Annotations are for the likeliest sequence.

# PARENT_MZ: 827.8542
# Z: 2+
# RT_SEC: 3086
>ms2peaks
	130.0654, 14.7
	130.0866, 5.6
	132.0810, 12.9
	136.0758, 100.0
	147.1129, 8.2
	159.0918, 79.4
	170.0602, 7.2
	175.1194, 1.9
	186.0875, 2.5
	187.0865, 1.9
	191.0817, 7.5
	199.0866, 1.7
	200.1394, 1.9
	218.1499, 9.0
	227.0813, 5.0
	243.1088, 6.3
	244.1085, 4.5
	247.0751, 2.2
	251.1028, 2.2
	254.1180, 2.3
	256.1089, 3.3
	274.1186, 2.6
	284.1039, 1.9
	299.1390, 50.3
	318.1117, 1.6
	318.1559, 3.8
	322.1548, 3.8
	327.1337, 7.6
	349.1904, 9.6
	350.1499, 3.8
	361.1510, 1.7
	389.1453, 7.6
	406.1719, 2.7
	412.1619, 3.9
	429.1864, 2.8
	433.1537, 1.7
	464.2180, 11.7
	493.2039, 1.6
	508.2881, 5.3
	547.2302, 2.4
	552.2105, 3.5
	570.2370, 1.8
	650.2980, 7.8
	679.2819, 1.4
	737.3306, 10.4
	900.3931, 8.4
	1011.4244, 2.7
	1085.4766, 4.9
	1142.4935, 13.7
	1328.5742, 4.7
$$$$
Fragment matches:
* 147.1129 = y1
* 218.1499 = y2
* 349.1904 = y3
* 464.2180 = y4
* 650.2980 = y5
* 737.3306 = y6
* 900.3931 = y7
* 1085.4766 = y9
* 1142.4935 = y10
* 1328.5742 = y11
* 327.1337 = b2
* 570.2370 = b4
* 130.0866 = y1-NH3
* 200.1394 = y2-H2O
* 1011.4244 = y8-NH3
* 299.1390 = a2
* 186.0875 = int(GQ)
* 243.1088 = int(GGQ)
* 244.1085 = int(WG)
* 247.0751 = int(DM)
* 251.1028 = int(YS)
* 256.1089 = int(SW-H2O)
* 274.1186 = int(SW)
* 318.1117 = int(DMA)
* 322.1548 = int(YW-CO)
* 350.1499 = int(YW)
* 389.1453 = int(SWD)
* 406.1719 = int(GGQY)
* 429.1864 = int(WGGQ)
* 433.1537 = int(WDM)
* 552.2105 = int(YSWD)
* 136.0758 = immonium Y
* 159.0918 = immonium W
First choice: YYWGGQYSWDMAK (confidence 99%)
Molecular formula: C79H99N17O21S; Calculated mass: 1653.6922 Da; Explained intensity: 83%; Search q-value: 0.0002; From protein: Fibrinogen beta chain (FGB, F6PH38); Protein's organism: Equus caballus; Neutral mass: 1653.694 Da; Order taken from the database: G5-Q6

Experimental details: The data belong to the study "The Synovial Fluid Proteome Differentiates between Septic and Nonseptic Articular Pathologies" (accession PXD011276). The sample comes from Equus caballus. Conditions of this sample: material: synovial fluid; health: osteoarthritis; extract: ProteoMiner low-abundance protein enrichment, on-bead tryptic digest. Digested with trypsin. Instrument: Q Exactive.